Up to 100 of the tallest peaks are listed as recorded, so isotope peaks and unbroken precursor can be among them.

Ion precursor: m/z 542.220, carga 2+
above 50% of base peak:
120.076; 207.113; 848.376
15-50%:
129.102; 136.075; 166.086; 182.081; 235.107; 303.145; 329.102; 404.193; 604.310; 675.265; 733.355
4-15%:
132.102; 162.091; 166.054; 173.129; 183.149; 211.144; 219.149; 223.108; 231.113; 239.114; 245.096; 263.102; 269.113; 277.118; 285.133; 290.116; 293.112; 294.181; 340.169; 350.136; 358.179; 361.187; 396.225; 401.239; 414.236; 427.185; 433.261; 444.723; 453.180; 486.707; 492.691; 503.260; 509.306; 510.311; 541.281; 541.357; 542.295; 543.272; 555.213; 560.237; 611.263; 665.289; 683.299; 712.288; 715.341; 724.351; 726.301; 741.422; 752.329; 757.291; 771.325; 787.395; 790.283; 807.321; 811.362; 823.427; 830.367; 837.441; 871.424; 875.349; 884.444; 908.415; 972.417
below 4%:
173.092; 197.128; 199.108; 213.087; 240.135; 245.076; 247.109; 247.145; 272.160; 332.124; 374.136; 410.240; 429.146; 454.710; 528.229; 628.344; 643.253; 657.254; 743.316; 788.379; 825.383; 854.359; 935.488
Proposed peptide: M[Oxidation]PLSDDDQF [90%]
Theoretical neutral mass: 1082.4226 Da | Matched intensity: 11% | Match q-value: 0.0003 | Source protein: A-kinase anchor protein 1, mitochondrial (AKAP1, Q92667) | Residues: 830-838 | Residues the ladder does not order: M1-P2, S4-D5, D7-Q8
Interpreted peaks: 166.086 y1, 675.265 b6, 358.179 b3, 277.118 y2-NH3, 245.096 b2, 560.237 b5, 294.181 b3-CH4SO, 611.263 b6-CH4SO, 340.169 b3-H2O, 657.254 b6-H2O
Looks chimeric with: SFDETVTHF (2+, m/z 541.75): 235.107 b2, 303.145 y2, 350.136 b3, 404.193 y3, 503.260 y4, 604.310 y5, 733.355 y6, 848.376 y7

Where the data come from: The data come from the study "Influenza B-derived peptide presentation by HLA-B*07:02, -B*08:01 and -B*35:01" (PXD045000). Sampled organism(s): Homo sapiens. The sample: strain: C1R.B*35:01; material: B-lymphoblastoid cells; genotype: transfected with HLA-B*35:01; treatment: uninfected; extract: HLA class I peptides immunopurified with W6/32 antibody; fraction: pool 8. Protease digestion: not performed. Instrument used: Q Exactive.